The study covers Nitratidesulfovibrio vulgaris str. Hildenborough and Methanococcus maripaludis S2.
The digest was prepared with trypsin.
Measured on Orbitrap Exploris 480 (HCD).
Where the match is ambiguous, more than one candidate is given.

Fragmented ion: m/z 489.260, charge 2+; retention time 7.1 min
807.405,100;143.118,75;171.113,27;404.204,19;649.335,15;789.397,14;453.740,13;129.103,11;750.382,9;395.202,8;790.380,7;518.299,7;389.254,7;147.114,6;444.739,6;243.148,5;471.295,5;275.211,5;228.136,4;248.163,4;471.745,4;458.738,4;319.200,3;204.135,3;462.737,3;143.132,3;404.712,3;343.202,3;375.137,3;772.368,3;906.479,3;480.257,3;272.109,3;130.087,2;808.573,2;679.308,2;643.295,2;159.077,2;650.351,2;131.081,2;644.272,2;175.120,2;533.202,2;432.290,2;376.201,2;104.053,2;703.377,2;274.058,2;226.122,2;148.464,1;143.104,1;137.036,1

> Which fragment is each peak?
y1 = 147.114, y2 = 275.211, y3 = 389.254, y4 = 518.299, y5 = 649.335, y6 = 750.382, y7 = 807.405, y7++ = 404.204, y8 = 906.479, y8++ = 453.740, b2 = 171.113, b3 = 228.136, y1-H2O = 129.103, y1-NH3 = 130.087, y7-H2O = 789.397, y7-NH3 = 790.380, y7-H2O++ = 395.202, y8-H2O++ = 444.739, a2 = 143.118, precursor-H2O++ = 480.257, int. GT-CO = 131.081, int. GT = 159.077, int. NK = 243.148, int. MEN = 375.137, immonium M = 104.053

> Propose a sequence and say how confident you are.
AVGTMENKK, probability 99%

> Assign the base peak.
The signal at m/z 807.405 corresponds to y7, namely the last 7 residues (GTMENKK), charge 1+.

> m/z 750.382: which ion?
It is y6 at m/z 750.382: the last 6 residues (TMENKK), charge 1+.

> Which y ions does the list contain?
y1, y2, y3, y4, y5, y6, y7 and y8.